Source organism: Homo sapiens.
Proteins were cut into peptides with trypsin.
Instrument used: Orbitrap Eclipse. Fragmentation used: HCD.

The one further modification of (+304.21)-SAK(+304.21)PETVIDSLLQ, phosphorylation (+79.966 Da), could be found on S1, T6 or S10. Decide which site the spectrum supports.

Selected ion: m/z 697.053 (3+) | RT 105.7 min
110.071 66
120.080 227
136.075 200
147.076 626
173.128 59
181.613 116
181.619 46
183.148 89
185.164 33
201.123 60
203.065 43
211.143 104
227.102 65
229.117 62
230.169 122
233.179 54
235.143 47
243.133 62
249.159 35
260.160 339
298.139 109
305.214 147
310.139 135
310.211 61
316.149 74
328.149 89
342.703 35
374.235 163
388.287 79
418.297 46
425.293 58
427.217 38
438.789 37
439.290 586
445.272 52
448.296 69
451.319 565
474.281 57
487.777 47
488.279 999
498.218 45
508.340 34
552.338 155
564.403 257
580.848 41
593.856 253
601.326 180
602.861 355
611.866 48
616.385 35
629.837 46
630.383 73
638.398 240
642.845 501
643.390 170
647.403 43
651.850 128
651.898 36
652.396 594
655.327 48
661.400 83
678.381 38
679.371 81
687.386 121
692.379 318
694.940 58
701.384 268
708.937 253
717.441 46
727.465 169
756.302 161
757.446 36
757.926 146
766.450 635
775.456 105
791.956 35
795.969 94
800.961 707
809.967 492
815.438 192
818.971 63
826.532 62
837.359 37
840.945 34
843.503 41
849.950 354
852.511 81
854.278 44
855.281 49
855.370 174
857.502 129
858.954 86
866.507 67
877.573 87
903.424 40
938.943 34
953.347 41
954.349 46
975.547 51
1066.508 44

So it is S1: (+304.21)-S(+79.97)AK(+304.21)PETVIDSLLQ. b3²⁺ at 488.279, b5²⁺ at 601.326 and b3 at 975.547 can be matched with the modification on S1, but not with it on T6. Placement on S1 fits b3²⁺ at 488.279, b7²⁺ at 701.384 and b9²⁺ at 815.438; placement on S10 does not.

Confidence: confident, 99%
Fragment assignments: 488.279 -> b3²⁺; 800.961 -> y12-NH3²⁺; 766.450 -> b9-H3PO4²⁺; 147.076 -> y1; 652.396 -> b7-H3PO4²⁺; 439.290 -> b3-H3PO4²⁺; 642.845 -> b6-H2O²⁺; 809.967 -> b10-H3PO4²⁺; 602.861 -> b6-H3PO4²⁺; 849.950 -> b10-H2O²⁺; 260.160 -> y2; 692.379 -> b7-H2O²⁺; 701.384 -> b7²⁺; 708.937 -> b8-H3PO4²⁺; 815.438 -> b9²⁺; 601.326 -> b5²⁺; 552.338 -> b5-H3PO4²⁺; 305.214 -> whole tag; 757.926 -> b8²⁺; 310.139 -> PET-H2O internal; 651.850 -> b6²⁺; 298.139 -> IDS-H2O internal; 328.149 -> PET internal; 877.573 -> b3-H3PO4; 858.954 -> b10²⁺; 316.149 -> IDS internal; 866.507 -> b11-H3PO4²⁺; 227.102 -> PE internal; 243.133 -> y2-NH3; 229.117 -> ID internal; 201.123 -> TV internal; 173.128 -> TV-CO internal; 445.272 -> b2-H3PO4; 975.547 -> b3; 655.327 -> PETVID internal; 203.065 -> DS internal; 427.217 -> PETV internal